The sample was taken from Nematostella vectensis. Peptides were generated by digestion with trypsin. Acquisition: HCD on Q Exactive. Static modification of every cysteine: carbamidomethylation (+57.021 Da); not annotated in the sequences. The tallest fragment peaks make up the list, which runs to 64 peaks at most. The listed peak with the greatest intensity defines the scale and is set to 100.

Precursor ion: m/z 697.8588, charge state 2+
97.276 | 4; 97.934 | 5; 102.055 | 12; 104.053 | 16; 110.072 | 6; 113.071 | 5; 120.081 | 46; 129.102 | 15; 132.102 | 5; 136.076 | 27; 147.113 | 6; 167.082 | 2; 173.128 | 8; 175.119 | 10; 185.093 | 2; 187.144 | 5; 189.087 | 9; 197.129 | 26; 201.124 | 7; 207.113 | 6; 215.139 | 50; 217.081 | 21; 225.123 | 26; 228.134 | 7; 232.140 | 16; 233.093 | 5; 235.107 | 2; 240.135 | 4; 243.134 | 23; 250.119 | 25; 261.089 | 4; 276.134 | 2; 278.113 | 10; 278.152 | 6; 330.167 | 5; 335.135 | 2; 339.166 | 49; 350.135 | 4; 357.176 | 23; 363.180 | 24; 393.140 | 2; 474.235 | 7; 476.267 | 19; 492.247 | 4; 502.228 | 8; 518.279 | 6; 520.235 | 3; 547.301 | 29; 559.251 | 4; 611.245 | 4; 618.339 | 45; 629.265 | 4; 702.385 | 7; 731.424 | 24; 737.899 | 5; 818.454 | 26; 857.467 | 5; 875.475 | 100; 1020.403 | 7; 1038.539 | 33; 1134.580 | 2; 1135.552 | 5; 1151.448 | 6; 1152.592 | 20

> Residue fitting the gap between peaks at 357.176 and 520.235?
Subtraction gives 163.059, which matches the residue mass of tyrosine (Y) (163.063).

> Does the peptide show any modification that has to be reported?
No, there is none to report.

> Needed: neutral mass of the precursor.
1393.703 Da; that is (m/z − 1.00728) times 2.

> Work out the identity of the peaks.
175.12 y1 +R; 232.14 y2 +G; 363.18 y3 +M; 476.27 y4 +I; 547.30 y5 +A; 618.34 y6 +A; 731.42 y7 +L; 818.45 y8 +S; 875.48 y9 +G; 1038.54 y10 +Y; 1152.59 y11 +N; 243.13 b2 +EL; 357.18 b3 +N; 520.24 b4 +Y; 857.47 y9-H2O; 1134.58 y11-H2O; 1135.55 y11-NH3; 225.12 b2-H2O; 339.17 b3-H2O; 502.23 b4-H2O; 559.25 b5-H2O; 102.06 a1; 215.14 a2; 492.25 a4; 173.13 internal SL-CO; 201.12 internal SL; 228.13 internal LN; 250.12 internal NY-CO; 278.11 internal NY; 335.14 internal NYG; 104.05 imm(M); 136.08 imm(Y)

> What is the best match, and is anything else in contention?
ELNYGSLAAIMGR - 99%

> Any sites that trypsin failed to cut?
No, none.

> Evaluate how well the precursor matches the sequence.
m/z calculated: 697.8585. Resulting error: +0.5 ppm.